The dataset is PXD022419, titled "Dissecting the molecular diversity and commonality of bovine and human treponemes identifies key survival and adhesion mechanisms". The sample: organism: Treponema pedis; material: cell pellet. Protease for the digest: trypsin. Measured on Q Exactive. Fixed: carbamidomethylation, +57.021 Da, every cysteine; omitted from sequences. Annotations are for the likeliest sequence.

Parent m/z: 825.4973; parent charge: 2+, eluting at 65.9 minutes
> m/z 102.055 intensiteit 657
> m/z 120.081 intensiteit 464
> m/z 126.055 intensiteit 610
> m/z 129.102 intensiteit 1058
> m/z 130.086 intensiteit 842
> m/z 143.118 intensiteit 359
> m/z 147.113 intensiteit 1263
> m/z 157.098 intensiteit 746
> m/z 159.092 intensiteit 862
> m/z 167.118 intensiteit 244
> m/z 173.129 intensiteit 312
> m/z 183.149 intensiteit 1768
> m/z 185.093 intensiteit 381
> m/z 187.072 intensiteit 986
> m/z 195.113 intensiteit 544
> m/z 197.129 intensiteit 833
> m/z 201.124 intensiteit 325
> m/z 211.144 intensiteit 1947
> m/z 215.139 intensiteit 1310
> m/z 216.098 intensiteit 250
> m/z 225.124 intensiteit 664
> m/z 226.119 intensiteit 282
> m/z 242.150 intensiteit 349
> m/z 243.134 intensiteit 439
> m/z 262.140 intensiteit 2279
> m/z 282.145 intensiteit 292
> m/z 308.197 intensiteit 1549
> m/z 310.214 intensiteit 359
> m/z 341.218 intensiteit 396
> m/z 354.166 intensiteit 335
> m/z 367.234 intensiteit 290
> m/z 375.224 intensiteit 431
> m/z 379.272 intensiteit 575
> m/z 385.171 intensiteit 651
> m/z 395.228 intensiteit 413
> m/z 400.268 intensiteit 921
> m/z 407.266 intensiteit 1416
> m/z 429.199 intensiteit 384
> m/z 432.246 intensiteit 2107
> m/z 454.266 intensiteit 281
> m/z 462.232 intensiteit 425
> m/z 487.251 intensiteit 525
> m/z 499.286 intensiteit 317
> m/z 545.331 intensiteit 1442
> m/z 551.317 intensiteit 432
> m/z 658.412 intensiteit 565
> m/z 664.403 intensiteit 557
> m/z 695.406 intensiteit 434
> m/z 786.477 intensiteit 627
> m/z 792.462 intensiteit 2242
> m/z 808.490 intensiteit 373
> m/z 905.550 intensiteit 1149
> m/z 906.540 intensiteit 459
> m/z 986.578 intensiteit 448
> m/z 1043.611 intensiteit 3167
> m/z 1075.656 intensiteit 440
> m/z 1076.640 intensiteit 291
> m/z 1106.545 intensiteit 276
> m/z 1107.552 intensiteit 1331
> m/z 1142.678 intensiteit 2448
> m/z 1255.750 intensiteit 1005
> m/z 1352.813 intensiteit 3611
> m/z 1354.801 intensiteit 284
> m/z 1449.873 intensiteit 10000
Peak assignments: y1+ (147.113) | y2+ (262.140) | y3+ (375.224) | y4+ (432.246) | y5+ (545.331) | y6+ (658.412) | y7+ (786.477) | y10+ (1043.611) | y11+ (1142.678) | y13+ (1352.813) | y14+ (1449.873) | b2+ (201.124) | b4+ (395.228) | b7+ (664.403) | y1-H2O+ (129.102) | y1-NH3+ (130.086) | a2+ (173.129) | a4+ (367.234) | internal VG (157.098) | internal PP-CO (167.118) | internal PL-CO (183.149) | internal SP (185.093) | internal PP (195.113) | internal PL (211.144) | internal IQ (242.150) | internal SPP (282.145) | internal PPL (308.197) | internal PLV (310.214) | internal PPLV (407.266) | internal PLVGS (454.266) | internal PPLVGS (551.317)
Proposed sequence: ISPPLVGSIQILGIDK
Reliability: confident
Error: +2.2 ppm | Bond coverage: 13 of 15 | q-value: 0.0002 | Protein: Glutamate--tRNA ligase (gltX, S5ZYS3)